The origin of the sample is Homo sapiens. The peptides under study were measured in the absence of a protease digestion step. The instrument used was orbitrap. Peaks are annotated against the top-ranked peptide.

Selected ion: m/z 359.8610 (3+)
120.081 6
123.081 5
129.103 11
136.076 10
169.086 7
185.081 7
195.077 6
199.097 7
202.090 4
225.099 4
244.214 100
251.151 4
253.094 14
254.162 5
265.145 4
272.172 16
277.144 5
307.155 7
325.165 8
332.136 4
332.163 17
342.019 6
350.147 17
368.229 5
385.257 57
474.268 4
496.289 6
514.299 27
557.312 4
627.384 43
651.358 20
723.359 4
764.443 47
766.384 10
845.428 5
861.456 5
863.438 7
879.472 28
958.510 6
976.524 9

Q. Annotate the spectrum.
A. y3 +PRL = 385.257, y4 +E = 514.299, y5 +L = 627.384, y6 +H = 764.443, y7 +D = 879.472, y8 +P = 976.524, y3-NH3 = 368.229, y4-H2O = 496.289, y7-H2O = 861.456, y8-H2O = 958.510, int. DH-CO = 225.099, int. HL = 251.151, int. DH = 253.094, int. PR = 254.162, int. PDH = 350.147

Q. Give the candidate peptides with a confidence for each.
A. TPDHLEPRL, probability 0.99

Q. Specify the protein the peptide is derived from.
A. Collagen alpha-1(VI) chain (COL6A1, P12109), residues 192 to 200.